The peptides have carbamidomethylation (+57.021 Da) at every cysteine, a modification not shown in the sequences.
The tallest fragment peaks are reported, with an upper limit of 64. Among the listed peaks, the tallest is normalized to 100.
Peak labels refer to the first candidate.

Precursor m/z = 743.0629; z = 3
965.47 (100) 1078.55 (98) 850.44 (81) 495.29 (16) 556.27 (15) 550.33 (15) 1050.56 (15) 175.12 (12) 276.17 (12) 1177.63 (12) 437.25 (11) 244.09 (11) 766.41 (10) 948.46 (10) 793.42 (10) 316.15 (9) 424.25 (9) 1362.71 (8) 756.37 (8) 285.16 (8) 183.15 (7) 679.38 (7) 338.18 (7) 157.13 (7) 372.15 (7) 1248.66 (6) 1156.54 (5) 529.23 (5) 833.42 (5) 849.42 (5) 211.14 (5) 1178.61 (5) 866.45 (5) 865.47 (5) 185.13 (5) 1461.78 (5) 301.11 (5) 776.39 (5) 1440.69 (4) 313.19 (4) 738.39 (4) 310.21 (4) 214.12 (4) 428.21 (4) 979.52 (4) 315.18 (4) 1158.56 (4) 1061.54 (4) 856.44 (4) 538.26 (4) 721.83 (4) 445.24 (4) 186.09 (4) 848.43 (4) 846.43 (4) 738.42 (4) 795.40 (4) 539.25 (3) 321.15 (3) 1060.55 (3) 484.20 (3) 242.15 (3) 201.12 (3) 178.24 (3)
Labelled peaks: 175.12 y1, 338.18 y2, 437.25 y3, 550.33 y4, 679.38 y5, 793.42 y6, 850.44 y7, 965.47 y8, 1078.55 y9, 1177.63 y10, 1248.66 y11, 1362.71 y12, 1461.78 y13, 185.13 b2, 313.19 b3, 428.21 b4, 556.27 b5, 766.41 b7, 865.47 b8, 979.52 b9, 1050.56 b10, 321.15 y2-17, 776.39 y6-17, 833.42 y7-17, 1060.55 y9-18, 538.26 b5-18, 539.25 b5-17, 738.42 a7, 183.15 int PI-28, 186.09 int NA, 211.14 int PI, 214.12 int VN, 242.15 int LQ, 244.09 int QD, 285.16 int VNA, 301.11 int GNE, 310.21 int PIV, 372.15 int QDQ, 424.25 int PIVN, 495.29 int PIVNA
Best match: ALQDQPIVNAVIDGNEIVYR, probability 0.99
PTMs: none | Chemical formula: C98H159N27O32 | Precursor error: +1.1 ppm | Backbone bonds with an ion: 17 of 19 | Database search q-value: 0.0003

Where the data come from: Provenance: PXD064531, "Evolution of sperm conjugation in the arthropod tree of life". The peptides result from digestion with trypsin. Measurements were performed with Orbitrap Fusion Lumos as the instrument.